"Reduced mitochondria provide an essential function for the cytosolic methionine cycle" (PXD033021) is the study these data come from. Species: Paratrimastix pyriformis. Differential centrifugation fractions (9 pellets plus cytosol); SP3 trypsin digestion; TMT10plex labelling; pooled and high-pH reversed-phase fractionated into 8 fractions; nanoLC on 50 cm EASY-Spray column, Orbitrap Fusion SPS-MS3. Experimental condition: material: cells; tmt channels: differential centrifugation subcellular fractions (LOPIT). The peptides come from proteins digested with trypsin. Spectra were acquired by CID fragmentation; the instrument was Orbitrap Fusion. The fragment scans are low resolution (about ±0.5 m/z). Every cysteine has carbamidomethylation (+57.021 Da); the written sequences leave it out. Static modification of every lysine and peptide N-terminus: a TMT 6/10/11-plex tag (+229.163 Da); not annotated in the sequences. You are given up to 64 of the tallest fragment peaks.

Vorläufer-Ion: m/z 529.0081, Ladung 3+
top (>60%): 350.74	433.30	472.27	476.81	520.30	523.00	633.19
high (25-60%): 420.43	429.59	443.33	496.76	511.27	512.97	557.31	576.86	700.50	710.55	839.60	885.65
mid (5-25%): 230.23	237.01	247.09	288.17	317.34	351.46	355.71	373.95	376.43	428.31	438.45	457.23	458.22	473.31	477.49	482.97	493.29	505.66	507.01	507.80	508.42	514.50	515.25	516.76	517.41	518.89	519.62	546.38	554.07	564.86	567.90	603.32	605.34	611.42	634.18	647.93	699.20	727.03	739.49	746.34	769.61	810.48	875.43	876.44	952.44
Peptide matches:
- VVVLSGTPGIGK, 99%
Calculated monoisotopic mass: 1584.0016 Da
Precursor mass error: +0.5 ppm
Matched intensity: 34%
Backbone bonds with an ion: 6 of 11
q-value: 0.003
Interpreted peaks: y1 376.43; y2 433.30; y3 546.38; y4 603.32; y5 700.50; y5++ 350.74; b2 428.31; b7 885.65; b7++ 443.33; b9++ 520.30; b10++ 576.86; b11++ 605.34; b8-H2O++ 482.97; b10-H2O++ 567.90; precursor-H2O+++ 523.00